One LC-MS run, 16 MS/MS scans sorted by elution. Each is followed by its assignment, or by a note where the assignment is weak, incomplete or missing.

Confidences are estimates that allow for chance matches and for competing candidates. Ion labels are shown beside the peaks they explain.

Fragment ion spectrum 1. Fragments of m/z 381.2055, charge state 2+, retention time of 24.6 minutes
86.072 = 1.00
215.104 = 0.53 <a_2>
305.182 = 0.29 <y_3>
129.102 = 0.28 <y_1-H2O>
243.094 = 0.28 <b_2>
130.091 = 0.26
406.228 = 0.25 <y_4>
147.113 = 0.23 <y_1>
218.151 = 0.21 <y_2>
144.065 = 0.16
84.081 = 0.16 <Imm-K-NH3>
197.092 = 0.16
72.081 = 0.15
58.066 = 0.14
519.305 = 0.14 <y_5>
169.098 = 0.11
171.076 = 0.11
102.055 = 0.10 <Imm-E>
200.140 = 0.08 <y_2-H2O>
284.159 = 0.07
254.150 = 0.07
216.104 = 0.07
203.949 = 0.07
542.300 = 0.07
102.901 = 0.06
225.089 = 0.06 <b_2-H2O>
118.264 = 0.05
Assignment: [+42.0106]-AEITSAK 0.99
Molecular formula: C32H56N8O13; Intensity explained: 51%; Backbone bonds with an ion: 5 of 6

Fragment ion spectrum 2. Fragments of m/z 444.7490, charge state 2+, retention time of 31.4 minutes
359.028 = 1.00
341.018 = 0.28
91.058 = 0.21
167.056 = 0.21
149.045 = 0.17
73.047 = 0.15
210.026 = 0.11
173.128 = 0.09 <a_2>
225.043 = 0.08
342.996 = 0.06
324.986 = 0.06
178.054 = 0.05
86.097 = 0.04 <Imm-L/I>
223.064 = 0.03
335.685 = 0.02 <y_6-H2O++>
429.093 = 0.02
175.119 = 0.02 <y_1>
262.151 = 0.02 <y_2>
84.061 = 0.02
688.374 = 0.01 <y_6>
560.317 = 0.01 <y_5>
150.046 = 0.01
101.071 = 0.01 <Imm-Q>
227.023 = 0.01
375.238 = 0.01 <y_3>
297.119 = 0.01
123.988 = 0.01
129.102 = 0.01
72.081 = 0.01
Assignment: SIQGQLSR 0.90
Molecular formula: C36H65N13O13; Intensity explained: 8%; Backbone bonds with an ion: 5 of 7

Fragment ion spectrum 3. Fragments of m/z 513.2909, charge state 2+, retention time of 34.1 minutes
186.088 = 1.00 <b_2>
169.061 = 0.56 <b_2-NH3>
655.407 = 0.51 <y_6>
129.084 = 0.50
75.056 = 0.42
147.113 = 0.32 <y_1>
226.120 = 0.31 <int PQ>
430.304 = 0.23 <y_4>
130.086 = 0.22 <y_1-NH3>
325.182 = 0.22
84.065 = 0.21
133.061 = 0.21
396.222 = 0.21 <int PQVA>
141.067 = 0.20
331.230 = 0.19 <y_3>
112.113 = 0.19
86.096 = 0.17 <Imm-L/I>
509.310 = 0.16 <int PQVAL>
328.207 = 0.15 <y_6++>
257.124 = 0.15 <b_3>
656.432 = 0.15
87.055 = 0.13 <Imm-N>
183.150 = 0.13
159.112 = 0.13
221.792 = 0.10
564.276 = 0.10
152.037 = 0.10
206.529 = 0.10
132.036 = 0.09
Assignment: GQANPQVALK 0.99
Molecular formula: C44H76N14O14; Intensity explained: 60%; Backbone bonds with an ion: 6 of 9

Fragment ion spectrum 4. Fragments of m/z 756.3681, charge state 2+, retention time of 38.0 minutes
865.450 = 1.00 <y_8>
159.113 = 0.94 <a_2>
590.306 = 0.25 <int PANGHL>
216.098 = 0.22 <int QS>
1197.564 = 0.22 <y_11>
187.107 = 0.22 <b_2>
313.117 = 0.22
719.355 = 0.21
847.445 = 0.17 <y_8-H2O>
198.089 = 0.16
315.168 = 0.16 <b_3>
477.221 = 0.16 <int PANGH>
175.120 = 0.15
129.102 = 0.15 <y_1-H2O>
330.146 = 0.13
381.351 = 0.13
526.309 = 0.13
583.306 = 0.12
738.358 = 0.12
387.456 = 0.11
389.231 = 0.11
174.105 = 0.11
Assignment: SVQSNMPANGHLEK 0.90
Molecular formula: C62H102N20O22S; Intensity explained: 67%; Backbone bonds with an ion: 3 of 13

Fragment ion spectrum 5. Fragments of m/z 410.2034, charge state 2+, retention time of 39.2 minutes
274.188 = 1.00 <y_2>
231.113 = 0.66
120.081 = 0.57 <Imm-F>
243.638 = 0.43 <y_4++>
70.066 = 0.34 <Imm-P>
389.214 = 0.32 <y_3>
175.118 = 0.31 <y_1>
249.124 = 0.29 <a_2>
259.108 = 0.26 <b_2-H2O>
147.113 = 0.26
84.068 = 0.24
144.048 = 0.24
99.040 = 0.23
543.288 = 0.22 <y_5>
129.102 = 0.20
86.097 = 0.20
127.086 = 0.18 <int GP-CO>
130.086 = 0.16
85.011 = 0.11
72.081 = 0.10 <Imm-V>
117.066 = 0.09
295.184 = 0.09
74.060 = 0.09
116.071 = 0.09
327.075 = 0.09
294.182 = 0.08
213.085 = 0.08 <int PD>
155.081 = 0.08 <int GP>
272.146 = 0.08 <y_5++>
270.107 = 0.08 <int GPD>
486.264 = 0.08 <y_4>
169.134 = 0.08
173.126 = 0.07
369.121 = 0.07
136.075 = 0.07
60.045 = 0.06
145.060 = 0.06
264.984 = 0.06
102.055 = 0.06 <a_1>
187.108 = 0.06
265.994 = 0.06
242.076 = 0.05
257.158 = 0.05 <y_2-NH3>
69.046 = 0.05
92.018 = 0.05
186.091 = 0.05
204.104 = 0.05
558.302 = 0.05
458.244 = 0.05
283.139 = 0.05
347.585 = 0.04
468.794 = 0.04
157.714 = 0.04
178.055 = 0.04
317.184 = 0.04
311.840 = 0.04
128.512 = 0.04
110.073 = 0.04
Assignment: EFGPDVR 0.98
Molecular formula: C36H54N10O12; Intensity explained: 52%; Backbone bonds with an ion: 5 of 6

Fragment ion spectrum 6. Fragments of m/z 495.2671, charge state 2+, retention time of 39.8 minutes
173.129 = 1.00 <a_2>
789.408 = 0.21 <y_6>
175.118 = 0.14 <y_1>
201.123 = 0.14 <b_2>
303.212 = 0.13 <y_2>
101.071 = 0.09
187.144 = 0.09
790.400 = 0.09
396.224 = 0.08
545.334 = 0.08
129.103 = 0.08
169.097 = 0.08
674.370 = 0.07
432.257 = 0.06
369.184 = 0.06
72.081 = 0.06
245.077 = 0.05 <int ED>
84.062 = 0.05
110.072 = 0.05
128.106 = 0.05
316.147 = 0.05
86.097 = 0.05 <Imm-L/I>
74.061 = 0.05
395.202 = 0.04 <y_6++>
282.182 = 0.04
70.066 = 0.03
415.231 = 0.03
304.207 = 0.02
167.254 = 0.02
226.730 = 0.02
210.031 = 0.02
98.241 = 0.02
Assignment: SLEEDLKR 0.80

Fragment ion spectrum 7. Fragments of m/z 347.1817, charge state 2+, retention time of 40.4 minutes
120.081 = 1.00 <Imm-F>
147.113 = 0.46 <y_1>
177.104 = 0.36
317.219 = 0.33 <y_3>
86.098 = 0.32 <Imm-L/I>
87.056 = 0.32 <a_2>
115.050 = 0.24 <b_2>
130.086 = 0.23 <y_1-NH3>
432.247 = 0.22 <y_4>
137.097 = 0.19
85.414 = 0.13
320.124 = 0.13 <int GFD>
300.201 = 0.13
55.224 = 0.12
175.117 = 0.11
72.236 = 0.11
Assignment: GGFDGLK 0.95
Molecular formula: C31H48N8O10; Intensity explained: 74%; Backbone bonds with an ion: 4 of 6

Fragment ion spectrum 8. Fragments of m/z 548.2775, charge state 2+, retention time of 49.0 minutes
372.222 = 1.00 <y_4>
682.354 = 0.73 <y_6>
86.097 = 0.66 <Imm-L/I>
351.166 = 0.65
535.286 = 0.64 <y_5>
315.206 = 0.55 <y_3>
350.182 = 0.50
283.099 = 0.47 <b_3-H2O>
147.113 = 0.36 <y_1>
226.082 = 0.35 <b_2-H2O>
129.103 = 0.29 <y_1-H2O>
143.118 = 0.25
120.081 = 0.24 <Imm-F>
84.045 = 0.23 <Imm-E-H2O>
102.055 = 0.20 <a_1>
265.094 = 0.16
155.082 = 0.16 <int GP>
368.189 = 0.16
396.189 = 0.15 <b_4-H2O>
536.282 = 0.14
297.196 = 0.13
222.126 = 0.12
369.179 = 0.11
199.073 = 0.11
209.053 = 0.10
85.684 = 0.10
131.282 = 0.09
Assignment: ENGIFYGPAK 0.99
Molecular formula: C51H74N12O15; Intensity explained: 70%; Backbone bonds with an ion: 5 of 9

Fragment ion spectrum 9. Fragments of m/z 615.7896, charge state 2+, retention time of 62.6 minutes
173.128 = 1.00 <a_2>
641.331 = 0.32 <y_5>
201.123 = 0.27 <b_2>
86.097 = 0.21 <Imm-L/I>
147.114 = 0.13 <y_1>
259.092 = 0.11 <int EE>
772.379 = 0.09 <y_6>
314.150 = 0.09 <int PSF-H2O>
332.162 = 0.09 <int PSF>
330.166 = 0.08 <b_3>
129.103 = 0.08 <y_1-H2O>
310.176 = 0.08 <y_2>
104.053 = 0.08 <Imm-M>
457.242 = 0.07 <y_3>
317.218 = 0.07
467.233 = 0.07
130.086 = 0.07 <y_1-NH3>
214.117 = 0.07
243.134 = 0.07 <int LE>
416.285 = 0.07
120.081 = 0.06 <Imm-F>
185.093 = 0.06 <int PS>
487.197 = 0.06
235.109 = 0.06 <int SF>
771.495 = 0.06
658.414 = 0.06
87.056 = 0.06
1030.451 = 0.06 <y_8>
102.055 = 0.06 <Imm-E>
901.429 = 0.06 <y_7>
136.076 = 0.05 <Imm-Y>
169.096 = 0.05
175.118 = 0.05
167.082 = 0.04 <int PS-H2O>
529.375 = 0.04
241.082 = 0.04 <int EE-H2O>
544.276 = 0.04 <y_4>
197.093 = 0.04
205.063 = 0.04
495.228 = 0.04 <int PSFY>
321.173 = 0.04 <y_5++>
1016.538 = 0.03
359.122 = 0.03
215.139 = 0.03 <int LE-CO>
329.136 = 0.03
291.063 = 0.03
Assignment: SLEEMPSFYK 0.99
Molecular formula: C56H83N11O18S; Intensity explained: 80%; Backbone bonds with an ion: 8 of 9
Likely interfering peptide: VNDEIEIVGIK/2 at m/z 614.84, with y_3 317.218, y_4 416.285, y_5 529.375, y_6 658.414, y_7 771.495

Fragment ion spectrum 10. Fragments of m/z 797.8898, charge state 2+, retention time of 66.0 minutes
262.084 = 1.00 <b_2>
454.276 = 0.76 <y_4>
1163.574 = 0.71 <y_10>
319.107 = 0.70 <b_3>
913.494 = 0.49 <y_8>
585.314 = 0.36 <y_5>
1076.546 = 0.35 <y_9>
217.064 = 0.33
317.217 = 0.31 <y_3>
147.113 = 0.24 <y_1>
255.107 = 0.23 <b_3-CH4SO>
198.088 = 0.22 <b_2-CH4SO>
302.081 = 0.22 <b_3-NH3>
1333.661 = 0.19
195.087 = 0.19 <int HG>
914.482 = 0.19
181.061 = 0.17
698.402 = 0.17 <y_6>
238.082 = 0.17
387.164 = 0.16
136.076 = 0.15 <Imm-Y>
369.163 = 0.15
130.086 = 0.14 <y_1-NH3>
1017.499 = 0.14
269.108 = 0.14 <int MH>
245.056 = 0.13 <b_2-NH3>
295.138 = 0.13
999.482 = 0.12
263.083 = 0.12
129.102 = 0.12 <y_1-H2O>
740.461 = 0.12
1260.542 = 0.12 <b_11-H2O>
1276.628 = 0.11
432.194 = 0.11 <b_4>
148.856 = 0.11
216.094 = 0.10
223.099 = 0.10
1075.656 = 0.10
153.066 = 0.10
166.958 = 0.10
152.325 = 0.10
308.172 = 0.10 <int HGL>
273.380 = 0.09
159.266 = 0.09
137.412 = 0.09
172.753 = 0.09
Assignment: M[+15.9949]NGLSYSQLMHGLK 0.99
Molecular formula: C68H111N19O21S2; Intensity explained: 69%; Backbone bonds with an ion: 10 of 13

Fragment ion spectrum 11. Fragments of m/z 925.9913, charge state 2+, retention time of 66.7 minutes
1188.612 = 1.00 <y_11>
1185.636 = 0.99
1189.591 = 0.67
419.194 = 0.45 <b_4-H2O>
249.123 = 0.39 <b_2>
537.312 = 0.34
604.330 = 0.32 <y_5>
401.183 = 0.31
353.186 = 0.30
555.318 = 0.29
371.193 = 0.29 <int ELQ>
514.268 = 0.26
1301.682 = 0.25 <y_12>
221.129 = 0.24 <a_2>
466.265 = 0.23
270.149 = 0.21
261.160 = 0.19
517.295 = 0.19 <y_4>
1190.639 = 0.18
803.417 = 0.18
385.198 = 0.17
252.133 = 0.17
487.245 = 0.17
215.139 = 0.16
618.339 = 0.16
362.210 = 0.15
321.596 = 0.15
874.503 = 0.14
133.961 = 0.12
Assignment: FTSTILPADTTVSELQK 0.90
Molecular formula: C82H135N19O29; Intensity explained: 36%; Backbone bonds with an ion: 5 of 16

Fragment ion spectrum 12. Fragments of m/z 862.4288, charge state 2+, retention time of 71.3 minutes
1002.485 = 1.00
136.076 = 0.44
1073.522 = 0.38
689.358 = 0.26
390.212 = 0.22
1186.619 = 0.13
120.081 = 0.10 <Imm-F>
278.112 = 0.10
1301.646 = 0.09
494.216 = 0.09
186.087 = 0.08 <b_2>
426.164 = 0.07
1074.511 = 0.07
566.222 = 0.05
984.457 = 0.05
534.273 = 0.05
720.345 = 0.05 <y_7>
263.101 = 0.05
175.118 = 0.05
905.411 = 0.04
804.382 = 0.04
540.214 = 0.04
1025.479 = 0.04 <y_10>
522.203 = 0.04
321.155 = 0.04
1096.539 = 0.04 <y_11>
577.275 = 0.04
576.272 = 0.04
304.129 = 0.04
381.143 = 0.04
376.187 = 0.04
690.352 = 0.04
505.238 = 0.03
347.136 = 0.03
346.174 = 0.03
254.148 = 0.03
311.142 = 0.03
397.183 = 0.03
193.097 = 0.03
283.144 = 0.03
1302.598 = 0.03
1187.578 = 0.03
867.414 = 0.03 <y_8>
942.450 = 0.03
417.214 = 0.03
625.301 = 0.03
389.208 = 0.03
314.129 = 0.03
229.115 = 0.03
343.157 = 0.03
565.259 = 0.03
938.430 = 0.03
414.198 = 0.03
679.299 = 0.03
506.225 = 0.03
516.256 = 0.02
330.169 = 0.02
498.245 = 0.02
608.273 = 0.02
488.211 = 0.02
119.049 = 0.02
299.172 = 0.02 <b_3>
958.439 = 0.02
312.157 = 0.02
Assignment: ANIESLASAFGETGTQK 0.90
Molecular formula: C73H118N20O28; Intensity explained: 8%; Backbone bonds with an ion: 6 of 16
Likely interfering peptide: GGYFDLAPTDLADNTR/2 at m/z 863.41, with y_1 175.118, b_3 278.112, y_4 505.238, y_5 576.272, y_6 689.358, y_7 804.382, y_9 1002.485, y_10 1073.522

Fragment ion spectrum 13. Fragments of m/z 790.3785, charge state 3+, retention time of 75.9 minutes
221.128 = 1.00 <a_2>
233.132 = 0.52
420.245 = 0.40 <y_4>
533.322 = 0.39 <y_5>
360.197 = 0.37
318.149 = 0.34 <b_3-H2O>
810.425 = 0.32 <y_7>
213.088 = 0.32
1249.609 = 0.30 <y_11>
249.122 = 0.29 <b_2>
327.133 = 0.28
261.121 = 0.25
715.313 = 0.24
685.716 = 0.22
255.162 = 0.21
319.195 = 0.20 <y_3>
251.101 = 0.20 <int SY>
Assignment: TFSYIYETDPDNLNYLTTAK 0.90
Molecular formula: C108H157N23O37; Intensity explained: 59%; Backbone bonds with an ion: 6 of 19

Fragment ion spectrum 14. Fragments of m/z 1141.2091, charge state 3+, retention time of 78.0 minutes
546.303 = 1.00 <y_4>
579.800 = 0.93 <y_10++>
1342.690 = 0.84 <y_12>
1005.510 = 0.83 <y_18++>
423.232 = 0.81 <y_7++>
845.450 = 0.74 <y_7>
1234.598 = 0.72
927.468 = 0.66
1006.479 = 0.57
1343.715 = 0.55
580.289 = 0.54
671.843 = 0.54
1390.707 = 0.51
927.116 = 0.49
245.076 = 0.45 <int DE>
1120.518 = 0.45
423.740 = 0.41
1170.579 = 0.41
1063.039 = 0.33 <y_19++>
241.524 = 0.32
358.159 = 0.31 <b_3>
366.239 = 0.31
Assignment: LDENGDPTLEVNDKGGYFDLAPTDLADNTRR 0.60

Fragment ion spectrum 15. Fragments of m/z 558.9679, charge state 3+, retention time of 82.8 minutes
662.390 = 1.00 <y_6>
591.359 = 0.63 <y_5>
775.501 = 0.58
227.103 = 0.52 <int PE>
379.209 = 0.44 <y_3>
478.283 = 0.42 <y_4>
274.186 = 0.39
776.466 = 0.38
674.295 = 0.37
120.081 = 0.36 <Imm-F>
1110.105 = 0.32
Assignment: LM[+15.9949]DVAQPELAIVFGR 0.90
Molecular formula: C75H123N19O22S; Intensity explained: 62%; Backbone bonds with an ion: 4 of 14

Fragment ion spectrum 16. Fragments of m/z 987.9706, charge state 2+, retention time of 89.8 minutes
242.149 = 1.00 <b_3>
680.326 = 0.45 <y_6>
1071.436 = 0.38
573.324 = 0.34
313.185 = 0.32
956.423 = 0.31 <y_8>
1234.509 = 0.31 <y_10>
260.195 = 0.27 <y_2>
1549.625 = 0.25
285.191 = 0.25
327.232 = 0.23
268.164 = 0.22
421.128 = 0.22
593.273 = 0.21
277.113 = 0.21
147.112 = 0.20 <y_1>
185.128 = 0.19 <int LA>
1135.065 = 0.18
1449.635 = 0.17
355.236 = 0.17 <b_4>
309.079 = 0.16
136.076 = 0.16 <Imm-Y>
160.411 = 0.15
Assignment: AGILATDVYDFESSMDIK 0.90
Molecular formula: C87H135N19O31S; Intensity explained: 48%; Backbone bonds with an ion: 7 of 17

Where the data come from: The sample material stems from Streptococcus pneumoniae TIGR4. The sample: strain: TIGR4; material: purified 70S ribosome; extract: in-gel trypsin digest, three gel slices. Protease used: trypsin. The mass spectrometer used for acquisition was Q Exactive HF.